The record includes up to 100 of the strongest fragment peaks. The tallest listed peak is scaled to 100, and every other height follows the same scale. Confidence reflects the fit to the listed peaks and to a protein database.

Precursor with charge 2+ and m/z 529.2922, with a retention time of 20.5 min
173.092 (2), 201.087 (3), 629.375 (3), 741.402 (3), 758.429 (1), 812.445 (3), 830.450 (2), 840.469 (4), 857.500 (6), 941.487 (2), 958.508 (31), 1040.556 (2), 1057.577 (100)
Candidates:
1. AEVERARQV, probability 99%
Elemental formula: C43H76N16O15 | Precursor mass error: +2.1 ppm | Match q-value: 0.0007 | Source protein: Plectin (PLEC, Q15149) | Residues the ladder does not order: A1-E2, R5-R7, Q8-V9
Annotated peaks: 173.092 = a2; 201.087 = b2; 629.375 = y5; 741.402 = y6-17; 758.429 = y6; 812.445 = b7; 840.469 = y7-17; 857.500 = y7; 1057.577 = p

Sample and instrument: Sample origin: Homo sapiens. Experimental condition: extract: MHC class I immunoprecipitated peptides. A protease was not used on the sample before the peptides were measured. Data were collected on orbitrap.